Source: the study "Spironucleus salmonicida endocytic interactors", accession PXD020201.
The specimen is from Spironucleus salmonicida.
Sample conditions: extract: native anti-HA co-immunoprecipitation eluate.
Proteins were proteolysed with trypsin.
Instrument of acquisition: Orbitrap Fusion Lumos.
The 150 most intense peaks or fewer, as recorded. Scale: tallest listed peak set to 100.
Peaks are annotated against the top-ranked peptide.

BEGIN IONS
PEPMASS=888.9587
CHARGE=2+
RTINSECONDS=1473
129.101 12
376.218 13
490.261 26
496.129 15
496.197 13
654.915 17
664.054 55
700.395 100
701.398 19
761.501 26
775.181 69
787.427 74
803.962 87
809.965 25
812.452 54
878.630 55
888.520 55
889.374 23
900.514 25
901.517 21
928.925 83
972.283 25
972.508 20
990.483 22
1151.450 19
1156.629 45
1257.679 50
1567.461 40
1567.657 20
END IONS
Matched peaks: y3+ 376.218, y4+ 490.261, y6+ 700.395, y7+ 787.427, y8+ 900.514, y11+ 1156.629, y12+ 1257.679, b9+ 990.483, y1-H2O+ 129.101, y6+ 13C 701.398, y8+ 13C 901.517
Top hit: KDEFTANALSPLNTQK, probability 0.90
PTMs: none | Elemental formula: C77H125N21O27 | Calculated mass: 1775.9054 Da | Precursor error: -1.4 ppm | Measured neutral mass: 1775.903 Da